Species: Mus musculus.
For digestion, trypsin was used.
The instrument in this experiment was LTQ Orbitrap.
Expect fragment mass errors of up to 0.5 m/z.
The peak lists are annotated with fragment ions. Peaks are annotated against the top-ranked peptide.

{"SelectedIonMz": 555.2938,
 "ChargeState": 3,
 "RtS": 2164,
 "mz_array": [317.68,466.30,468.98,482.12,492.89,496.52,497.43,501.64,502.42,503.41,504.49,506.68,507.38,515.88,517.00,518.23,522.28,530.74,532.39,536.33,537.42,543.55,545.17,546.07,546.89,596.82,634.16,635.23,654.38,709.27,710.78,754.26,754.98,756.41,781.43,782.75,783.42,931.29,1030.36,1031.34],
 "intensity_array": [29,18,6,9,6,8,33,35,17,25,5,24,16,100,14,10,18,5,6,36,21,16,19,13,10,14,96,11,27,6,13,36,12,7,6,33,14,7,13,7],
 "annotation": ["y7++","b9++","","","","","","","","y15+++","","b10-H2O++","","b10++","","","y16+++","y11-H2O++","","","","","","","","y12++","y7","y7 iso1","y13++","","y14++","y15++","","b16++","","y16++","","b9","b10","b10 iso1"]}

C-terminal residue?
Lysine (K)

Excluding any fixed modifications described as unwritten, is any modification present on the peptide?
Yes. Modification list: a heavy SILAC label on K17.

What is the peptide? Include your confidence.
VGSLDNAHHVPGGGNVK[Label:13C(6)]
Reliability: 0.99

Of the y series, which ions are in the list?
y7, y12, y13, y14, y15 and y16.

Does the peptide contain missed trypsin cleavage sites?
None were missed.

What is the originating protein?
Microtubule-associated protein 2 (Map2, P20357), residues 1741 to 1757.